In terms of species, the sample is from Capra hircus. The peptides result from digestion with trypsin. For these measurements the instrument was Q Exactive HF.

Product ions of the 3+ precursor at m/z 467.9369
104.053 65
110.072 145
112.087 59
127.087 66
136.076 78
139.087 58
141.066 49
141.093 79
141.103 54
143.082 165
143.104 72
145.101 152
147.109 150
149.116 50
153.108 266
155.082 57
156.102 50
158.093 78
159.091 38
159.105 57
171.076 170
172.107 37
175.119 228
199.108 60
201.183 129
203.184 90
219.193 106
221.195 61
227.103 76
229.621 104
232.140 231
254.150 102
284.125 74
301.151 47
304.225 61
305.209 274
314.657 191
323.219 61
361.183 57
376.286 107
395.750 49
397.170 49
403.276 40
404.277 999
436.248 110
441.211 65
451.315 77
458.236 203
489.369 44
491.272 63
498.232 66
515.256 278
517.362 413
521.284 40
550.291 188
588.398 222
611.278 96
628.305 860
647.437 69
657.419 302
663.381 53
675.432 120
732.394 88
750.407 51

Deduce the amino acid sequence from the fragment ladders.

Taking the precursor at m/z 467.9369 with its charge of 3+, we get a neutral mass of 1400.789 Da.

y ladder, starting at 19.018 for water plus a proton, read from the C-terminus:
y1 175.119: +156.101 = R
y2 232.140: +57.021 = G
y3 361.183: +129.043 = E
y4 458.236: +97.053 = P
y5 515.256: +57.020 = G
y6 628.305: +113.049 = P(+15.99)
Interval from the last y ion to the full peptide (MH+): 773.49 = an unresolved gap

b ladder, starting at 1.007 for a proton, read from the N-terminus:
b1 404.277: +403.270 = V with the terminal +304.21
b2 517.362: +113.085 = L/I
b3 588.398: +71.036 = A
b4 675.432: +87.034 = S

From b 675.432, y 628.305 and the neutral mass: 99.07 = V

This spectrum was matched to [iTRAQ8plex]-VLASVP[Oxidation]GPEGR, which has a computed mass of 1400.793 Da. Caveat: nothing in these steps tells L from I.

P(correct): 90%
Peaks accounted for: [(175.119, "y1 +R"), (232.140, "y2 +G"), (361.183, "y3 +E"), (458.236, "y4 +P"), (229.621, "y4(2+)"), (515.256, "y5 +G"), (628.305, "y6 +P[Oxidation]"), (314.657, "y6(2+)"), (404.277, "b1 +[iTRAQ8plex]-V"), (517.362, "b2 +L"), (588.398, "b3 +A"), (675.432, "b4 +S"), (158.093, "y1-NH3"), (441.211, "y4-NH3"), (498.232, "y5-NH3"), (611.278, "y6-NH3"), (657.419, "b4-H2O"), (376.286, "a1"), (489.369, "a2"), (647.437, "a4"), (127.087, "internal GP-CO"), (143.082, "internal P[Oxidation]G-CO"), (155.082, "internal GP"), (171.076, "internal P[Oxidation]G"), (199.108, "internal PE-CO"), (227.103, "internal PE"), (284.125, "internal GPE"), (397.170, "internal P[Oxidation]GPE"), (112.087, "imm(R-NH3)")]